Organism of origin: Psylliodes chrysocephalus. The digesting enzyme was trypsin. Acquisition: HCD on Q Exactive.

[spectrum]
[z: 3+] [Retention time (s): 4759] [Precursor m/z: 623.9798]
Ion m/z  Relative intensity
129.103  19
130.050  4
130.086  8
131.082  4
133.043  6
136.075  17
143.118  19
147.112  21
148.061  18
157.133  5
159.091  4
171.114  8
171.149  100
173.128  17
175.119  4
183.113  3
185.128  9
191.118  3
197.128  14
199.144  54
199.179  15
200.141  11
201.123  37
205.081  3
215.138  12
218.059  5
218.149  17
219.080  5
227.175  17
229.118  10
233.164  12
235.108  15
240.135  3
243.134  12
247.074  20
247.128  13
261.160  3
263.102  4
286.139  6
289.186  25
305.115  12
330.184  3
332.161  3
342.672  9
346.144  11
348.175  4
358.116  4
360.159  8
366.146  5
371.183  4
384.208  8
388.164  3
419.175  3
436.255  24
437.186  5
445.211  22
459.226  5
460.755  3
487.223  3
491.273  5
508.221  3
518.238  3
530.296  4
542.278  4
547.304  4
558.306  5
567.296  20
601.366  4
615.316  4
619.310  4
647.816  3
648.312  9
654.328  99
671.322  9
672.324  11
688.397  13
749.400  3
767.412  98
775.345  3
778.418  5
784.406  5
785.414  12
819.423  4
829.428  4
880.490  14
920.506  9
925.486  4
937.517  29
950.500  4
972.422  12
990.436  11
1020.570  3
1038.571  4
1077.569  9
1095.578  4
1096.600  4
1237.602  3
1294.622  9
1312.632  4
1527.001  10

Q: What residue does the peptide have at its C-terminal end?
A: K, lysine.

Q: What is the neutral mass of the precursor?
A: M = (m/z − 1.00728) × 3 = 1868.918 Da.

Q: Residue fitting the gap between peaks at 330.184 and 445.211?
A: The gap equals 115.027 and corresponds to aspartate (D), which has a residue mass of 115.027.

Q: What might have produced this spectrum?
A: VVMDIGC(+57.02)GTGILSMFAAK
Estimated probability: 99%

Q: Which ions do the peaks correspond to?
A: 129.10 (y1-18), 130.09 (y1-17), 133.04 (Imm-C(cam)), 143.12 (IG-28 internal), 147.11 (y1), 171.11 (IG internal), 171.15 (a2), 199.14 (b2), 199.18 (IL-28 internal), 200.14 (y2-18), 201.12 (y2-17), 218.06 (GC(+57.02) internal), 218.15 (y2), 219.08 (SM internal), 227.18 (IL internal), 229.12 (DI internal), 247.07 (MD internal), 286.14 (DIG internal), 289.19 (y3), 330.18 (b3), 332.16 (LSM internal), 346.14 (VMD internal), 360.16 (MDI internal), 366.15 (SMF internal), 384.21 (y7(2+)), 388.16 (IGC(+57.02)G internal), 436.26 (y4), 437.19 (SMFA internal), 445.21 (b4), 459.23 (VMDI internal), 567.30 (y5), 615.32 (b6), 619.31 (y12-18(2+)), 647.82 (y13-18(2+)), 648.31 (y13-17(2+)), 654.33 (y6), 749.40 (y7-18), 767.41 (y7), 775.35 (b7), 880.49 (y8), 937.52 (y9), 972.42 (b10-18), 990.44 (b10), 1038.57 (y10), 1077.57 (y11-18), 1095.58 (y11), 1237.60 (y12-18), 1294.62 (y13-18), 1312.63 (y13)

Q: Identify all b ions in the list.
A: b2, b3, b4, b6, b7 and b10.

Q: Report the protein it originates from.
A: type I protein arginine methyltransferase (PSYICH_LOCUS11237, A0A9P0D1L1), residues 118 to 135.

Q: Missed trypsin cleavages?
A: No.

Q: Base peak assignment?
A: It is a2 at m/z 171.149: the first 2 residues (VV), charge 1+, minus CO.